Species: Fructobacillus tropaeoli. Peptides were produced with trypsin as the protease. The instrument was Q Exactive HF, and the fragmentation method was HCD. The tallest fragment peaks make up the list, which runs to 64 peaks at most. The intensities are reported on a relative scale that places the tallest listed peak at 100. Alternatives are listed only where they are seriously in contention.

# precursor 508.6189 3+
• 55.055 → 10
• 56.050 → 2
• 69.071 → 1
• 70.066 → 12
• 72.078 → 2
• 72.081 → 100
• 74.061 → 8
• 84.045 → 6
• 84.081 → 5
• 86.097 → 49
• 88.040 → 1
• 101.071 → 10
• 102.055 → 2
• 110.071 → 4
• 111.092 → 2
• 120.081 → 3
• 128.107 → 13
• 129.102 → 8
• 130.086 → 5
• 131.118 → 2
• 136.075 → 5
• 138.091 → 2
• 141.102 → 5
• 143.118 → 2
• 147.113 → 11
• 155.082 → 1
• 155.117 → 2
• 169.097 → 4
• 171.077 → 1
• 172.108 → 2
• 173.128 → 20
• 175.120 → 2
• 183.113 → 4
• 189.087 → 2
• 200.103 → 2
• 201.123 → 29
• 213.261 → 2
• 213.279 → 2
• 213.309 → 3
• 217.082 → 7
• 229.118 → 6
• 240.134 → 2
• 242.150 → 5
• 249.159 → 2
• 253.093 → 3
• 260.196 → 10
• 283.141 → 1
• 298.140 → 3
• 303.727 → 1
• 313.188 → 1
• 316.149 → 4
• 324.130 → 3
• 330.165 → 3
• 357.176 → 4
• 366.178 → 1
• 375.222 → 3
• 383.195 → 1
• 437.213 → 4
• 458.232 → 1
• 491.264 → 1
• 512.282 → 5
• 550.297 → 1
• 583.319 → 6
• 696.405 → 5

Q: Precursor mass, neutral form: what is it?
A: 1522.835 Da [(m/z − 1.00728) × 3].

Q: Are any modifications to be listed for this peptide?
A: None to report.

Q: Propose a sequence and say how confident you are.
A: VTDIQATVLAHDIK (confidence 0.99)

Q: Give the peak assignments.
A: imm. V = 72.081, y1^2 = 74.061, imm. Q-NH3 = 84.045, imm. K-NH3 = 84.081, imm. L/I = 86.097, imm. D = 88.040, imm. Q = 101.071, imm. H = 110.071, y1-H2O = 129.102, y1-NH3 = 130.086, y1 = 147.113, int. QA-CO = 172.108, a2 = 173.128, b2-H2O = 183.113, int. TD-CO = 189.087, int. QA = 200.103, b2 = 201.123, int. TD = 217.082, int. DI = 229.118, int. IQ = 242.150, int. HD = 253.093, y2 = 260.196, b3-H2O = 298.140, int. IQA = 313.188, b3 = 316.149, int. AHD = 324.130, int. TDI = 330.165, int. DIQ = 357.176, int. HDI = 366.178, y3 = 375.222, int. LAHD = 437.213, y4 = 512.282, y5 = 583.319, y6 = 696.405

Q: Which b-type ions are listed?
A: b2 and b3.